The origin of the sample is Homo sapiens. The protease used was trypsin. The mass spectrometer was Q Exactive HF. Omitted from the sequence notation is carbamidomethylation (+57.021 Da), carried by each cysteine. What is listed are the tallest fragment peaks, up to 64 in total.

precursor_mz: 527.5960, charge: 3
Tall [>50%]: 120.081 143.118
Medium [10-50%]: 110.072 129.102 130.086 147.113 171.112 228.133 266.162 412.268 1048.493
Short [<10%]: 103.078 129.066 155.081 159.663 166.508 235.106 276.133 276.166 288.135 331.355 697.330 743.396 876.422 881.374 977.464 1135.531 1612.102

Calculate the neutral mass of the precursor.
1579.766 Da = 3 × (m/z − 1.00728).

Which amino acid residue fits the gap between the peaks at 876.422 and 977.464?
The distance between the peaks is 101.042, which fits the residue mass of threonine (T), 101.048.

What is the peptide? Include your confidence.
AVGAFSATDSFDHKK
Posterior probability: 99%
Close rivals: -

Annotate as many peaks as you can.
immonium H: 110.072
immonium F: 120.081
int(GA): 129.066
y1-H2O: 129.102
y1-NH3: 130.086
a2: 143.118
y1: 147.113
b2: 171.112
b3: 228.133
int(FS): 235.106
int(HK): 266.162
int(GAF): 276.133
y3: 412.268
y13-NH3++: 697.330
y7: 876.422
y8: 977.464
y9: 1048.493
y10: 1135.531